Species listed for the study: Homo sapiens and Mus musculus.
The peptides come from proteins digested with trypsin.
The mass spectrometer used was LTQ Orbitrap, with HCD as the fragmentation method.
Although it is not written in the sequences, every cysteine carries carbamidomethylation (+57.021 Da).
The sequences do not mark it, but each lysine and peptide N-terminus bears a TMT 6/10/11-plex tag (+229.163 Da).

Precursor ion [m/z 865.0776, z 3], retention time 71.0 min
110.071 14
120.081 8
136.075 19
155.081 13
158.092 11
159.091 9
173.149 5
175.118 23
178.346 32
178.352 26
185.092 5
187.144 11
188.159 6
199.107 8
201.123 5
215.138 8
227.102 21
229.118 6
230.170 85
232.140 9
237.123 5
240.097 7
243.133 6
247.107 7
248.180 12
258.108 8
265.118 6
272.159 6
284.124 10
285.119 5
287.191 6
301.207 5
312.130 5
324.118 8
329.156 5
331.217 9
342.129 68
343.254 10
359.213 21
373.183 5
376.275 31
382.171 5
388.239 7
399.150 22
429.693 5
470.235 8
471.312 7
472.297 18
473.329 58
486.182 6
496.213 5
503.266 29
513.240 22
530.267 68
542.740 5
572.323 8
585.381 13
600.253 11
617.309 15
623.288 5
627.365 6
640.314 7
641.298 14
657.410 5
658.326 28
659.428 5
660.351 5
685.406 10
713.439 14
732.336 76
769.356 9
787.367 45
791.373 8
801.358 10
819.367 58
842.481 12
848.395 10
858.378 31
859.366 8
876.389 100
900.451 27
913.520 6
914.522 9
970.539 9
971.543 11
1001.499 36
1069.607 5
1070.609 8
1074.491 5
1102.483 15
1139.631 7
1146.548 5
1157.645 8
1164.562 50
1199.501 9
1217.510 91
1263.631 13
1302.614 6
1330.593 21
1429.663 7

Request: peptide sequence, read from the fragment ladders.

For precursor m/z 865.0776 and charge 3+: neutral mass 2592.211 Da.

y series read C-terminus first; origin at water plus a proton (19.018):
y1 175.118: +156.100 = R
y2 232.140: +57.022 = G
y? 530.267: +298.127 = residues not identified by this step
y? 658.326: +128.059 = Q
y? 787.367: +129.041 = E
y? 900.451: +113.084 = L/I
y? 1001.499: +101.048 = T
y? 1164.562: +163.063 = Y
y? 1263.631: +99.069 = V
What remains between the final y ion and the whole peptide (MH+)? 1329.59 = residues not identified by this step

b series read N-terminus first; origin at a proton (1.007):
b1 287.191: +286.184 = G with the terminal +229.16
b2 388.239: +101.048 = T
b3 503.266: +115.027 = D
b4 617.309: +114.043 = N
b5 732.336: +115.027 = D
b6 819.367: +87.031 = S
b7 876.389: +57.022 = G
b9 1102.483: +226.094 = a gap that could be E + P
b10 1217.510: +115.027 = D
b11 1330.593: +113.083 = L/I
b12 1429.663: +99.070 = V

Combined: GTDNDSG(226.094 Da)DLVYTLEQ(298.127 Da)GR. These steps give only the mass of each gap. Mass does not tell L from I, so L stands for either.

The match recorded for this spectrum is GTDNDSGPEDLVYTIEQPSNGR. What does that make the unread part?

226.094: PE, 226.095 by calculation
298.127: PSN, 298.128 by calculation
The whole peptide comes to 2592.214 Da, against 2592.211 measured.

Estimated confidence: 99%
Fragment annotation:
876.389	b7
1217.510	b10
230.170	whole tag
732.336	b5
530.267	y5
342.129	int PED
819.367	b6
1164.562	y10
787.367	y7
1001.499	y9
858.378	b7-H2O
503.266	b3
658.326	y6
900.451	y8
175.118	y1
399.150	int GPED
513.240	y5-NH3
1330.593	b11
227.102	int PE
136.075	imm Y
617.309	b4
1102.483	b9
641.298	y6-NH3
155.081	int GP
1263.631	y11
158.092	y1-NH3
187.144	int TI-CO
801.358	b6-H2O
284.124	int GPE
848.395	a7
232.140	y2
1199.501	b10-H2O
769.356	y7-H2O
324.118	int PED-H2O
258.108	int EQ
199.107	int PE-CO
215.138	int TI
859.366	b7-NH3
791.373	a6
247.107	int YT-H2O
640.314	y6-H2O
1429.663	b12
240.097	int EQ-H2O
388.239	b2
243.133	int IE
265.118	int YT
229.118	int DL
287.191	b1
201.123	int DL-CO
1146.548	y10-H2O
329.156	y3-NH3
1074.491	a9
237.123	int YT-CO
185.092	int PS